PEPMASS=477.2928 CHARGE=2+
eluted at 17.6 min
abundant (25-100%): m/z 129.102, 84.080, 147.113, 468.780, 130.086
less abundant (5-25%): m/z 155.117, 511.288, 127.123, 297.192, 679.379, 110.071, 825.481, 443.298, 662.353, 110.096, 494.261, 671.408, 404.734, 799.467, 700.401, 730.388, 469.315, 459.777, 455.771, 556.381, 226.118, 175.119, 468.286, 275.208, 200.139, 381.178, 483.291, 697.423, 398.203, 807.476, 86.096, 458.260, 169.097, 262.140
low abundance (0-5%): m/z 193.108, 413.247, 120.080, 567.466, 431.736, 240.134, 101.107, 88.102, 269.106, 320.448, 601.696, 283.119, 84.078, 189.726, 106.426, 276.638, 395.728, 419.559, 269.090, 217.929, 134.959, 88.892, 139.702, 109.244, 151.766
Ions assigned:
ion	m/z
y1	147.113
y2	275.208
y4	443.298
y5	556.381
y6	671.408
y7	799.467
b1	155.117
b3	398.203
b4	511.288
b6	679.379
b7	807.476
y1-H2O	129.102
y1-NH3	130.086
b3-NH3	381.178
b4-NH3	494.261
b6-NH3	662.353
b7-NH3++	395.728
a1	127.123
a4	483.291
p-H2O++	468.286
p-NH3++	468.780
int. PA	169.097
int. AK	200.139
int. PAK	297.192
K-NH3 immonium	84.080
L/I immonium	86.096
K immonium	101.107
Rank 1: [+26.0157]-KQDLPAKK 65%

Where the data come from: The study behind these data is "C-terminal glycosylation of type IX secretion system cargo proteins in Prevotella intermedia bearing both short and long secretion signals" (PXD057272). In terms of species, the sample is from Prevotella intermedia ATCC 25611 = DSM 20706. The study characterises C-terminal glycosylation and signal cleavage of type IX secretion system cargo proteins in Prevotella intermedia, which carry short or long C-terminal signal domains. Membrane and outer membrane vesicle fractions were partially deglycosylated, separated by SDS-PAGE into gel segments and analysed by LC-MS/MS; culture fluid proteins below 10 kDa were analysed to locate cleavage sites. The sample: strain: ATCC 25611; medium: brain-heart infusion and tryptic soy broth with hemin, vitamin K and cysteine; time: 24 h growth. The protease used was trypsin. Spectrometer: Orbitrap Fusion Lumos.